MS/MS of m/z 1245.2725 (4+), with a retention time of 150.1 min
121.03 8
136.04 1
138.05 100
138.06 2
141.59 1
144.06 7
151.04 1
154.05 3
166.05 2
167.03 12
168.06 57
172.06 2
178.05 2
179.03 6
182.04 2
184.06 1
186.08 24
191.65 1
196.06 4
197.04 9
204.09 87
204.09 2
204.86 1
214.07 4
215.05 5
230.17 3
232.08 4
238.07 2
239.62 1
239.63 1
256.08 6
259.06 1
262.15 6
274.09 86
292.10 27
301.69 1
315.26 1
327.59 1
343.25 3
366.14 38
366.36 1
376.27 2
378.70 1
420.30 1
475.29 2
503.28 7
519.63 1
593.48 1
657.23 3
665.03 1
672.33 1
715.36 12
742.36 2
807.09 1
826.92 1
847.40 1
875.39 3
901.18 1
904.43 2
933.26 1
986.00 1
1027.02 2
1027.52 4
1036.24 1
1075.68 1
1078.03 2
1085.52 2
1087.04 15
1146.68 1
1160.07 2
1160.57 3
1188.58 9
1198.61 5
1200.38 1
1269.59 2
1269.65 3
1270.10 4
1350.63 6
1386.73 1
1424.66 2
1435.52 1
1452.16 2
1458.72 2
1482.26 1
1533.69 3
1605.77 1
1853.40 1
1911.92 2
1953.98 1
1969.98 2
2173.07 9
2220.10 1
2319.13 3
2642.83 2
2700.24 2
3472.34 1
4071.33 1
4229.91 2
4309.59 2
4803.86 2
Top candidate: (+229.16)-LC(+57.02)PDC(+57.02)PLLAPLN(+3007.06)DSR at M+1
Assignment confidence: 0.90
Other possibilities: none in contention
Modified residues: a TMT 6/10/11-plex tag on the N-terminus, carbamidomethylation on C2, carbamidomethylation on C5 and an N-glycan of composition HexNAc5Hex6Fuc1NeuAc3 on N12
Theoretical neutral mass: 4976.0544 Da
Protein match: Alpha-2-HS-glycoprotein (AHSG, P12763)
Residues: 145-159
Protein's organism: Bos taurus
Observed mass: 4977.061 Da (M+1 peak)
Peak assignments:
| m/z | ion |
|---|---|
| 262.15 | y2 |
| 343.25 | b1 |
| 503.28 | b2 |
| 715.36 | b4 |
| 875.39 | b5 |
| 1085.52 | b7 |
| 1198.61 | b8 |
| 1269.65 | b9 |
| 315.26 | a1 |
| 475.29 | a2 |
| 847.40 | a5 |
| 138.05 | HexNAc fragment |
| 144.06 | HexNAc fragment |
| 168.06 | HexNAc-2H2O |
| 186.08 | HexNAc-H2O |
| 204.09 | HexNAc |
| 274.09 | NeuAc-H2O |
| 292.10 | NeuAc |
| 366.14 | HexHexNAc |
| 657.23 | HexHexNAcNeuAc |
| 1087.04 | Y1²⁺ |
| 1160.07 | Y1+Fuc²⁺ |
| 1188.58 | Y2²⁺ |
| 1269.59 | Y3²⁺ |
| 1350.63 | Y4²⁺ |
| 1969.98 | Y0 |
| 2173.07 | Y1 |
| 2319.13 | Y1+Fuc |
| 2700.24 | Y4 |
| 230.17 | tag ion |
| 1160.57 | Y1+Fuc²⁺ isotope |
| 1270.10 | Y3²⁺ isotope |

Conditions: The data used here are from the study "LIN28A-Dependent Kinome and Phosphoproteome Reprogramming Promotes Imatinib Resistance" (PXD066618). The analysed material came from Homo sapiens. SP3 cleanup, LysC/trypsin digestion, TMT-11plex labelling with pervanadate-treated pTyr booster channel; SH2-superbinder pTyr enrichment then Ti4+-IMAC pSer/pThr enrichment; high-pH reversed-phase fractionation; nanoLC C18 on a Q Exactive Plus in DDA mode. Sample conditions: material: cells; medium: IMDM with GlutaMAX and 10% fetal bovine serum; extract: pSer/pThr phosphopeptides (Ti4+-IMAC). Protease for the digest: trypsin. Instrument: Q Exactive Plus (fragmentation by HCD).